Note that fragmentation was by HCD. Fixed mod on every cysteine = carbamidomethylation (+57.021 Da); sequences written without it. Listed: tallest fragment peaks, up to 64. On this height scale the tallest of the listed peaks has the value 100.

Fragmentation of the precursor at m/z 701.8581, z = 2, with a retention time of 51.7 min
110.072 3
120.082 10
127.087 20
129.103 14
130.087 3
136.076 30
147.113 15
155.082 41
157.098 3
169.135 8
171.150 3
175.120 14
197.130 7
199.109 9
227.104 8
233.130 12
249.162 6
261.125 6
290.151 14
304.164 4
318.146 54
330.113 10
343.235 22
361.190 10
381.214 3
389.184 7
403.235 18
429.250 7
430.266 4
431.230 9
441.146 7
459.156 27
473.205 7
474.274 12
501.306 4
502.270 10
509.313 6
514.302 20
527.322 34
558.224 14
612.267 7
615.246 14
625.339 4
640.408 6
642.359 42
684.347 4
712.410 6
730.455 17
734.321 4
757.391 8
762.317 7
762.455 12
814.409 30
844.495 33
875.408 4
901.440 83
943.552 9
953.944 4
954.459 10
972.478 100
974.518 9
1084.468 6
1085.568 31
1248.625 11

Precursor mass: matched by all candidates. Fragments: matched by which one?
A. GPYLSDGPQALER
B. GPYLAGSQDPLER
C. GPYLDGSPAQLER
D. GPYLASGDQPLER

Answer: D
Per candidate, the matched b and y ions number 8 for A, 12 for B, 8 for C and 14 for D.

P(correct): 99%
Peaks accounted for: a2 = 127.087; imm. Y = 136.076; b2 = 155.082; y1 = 175.120; int. PY-CO = 233.130; int. PY = 261.125; a3 = 290.151; y2 = 304.164; b3 = 318.146; a4 = 403.235; b4 = 431.230; a5 = 474.274; b5 = 502.270; y4 = 514.302; y5-NH3 = 625.339; y5 = 642.359; y6 = 757.391; y7 = 814.409; y8 = 901.440; y9-H2O = 954.459; y9 = 972.478; y10 = 1085.568; y11 = 1248.625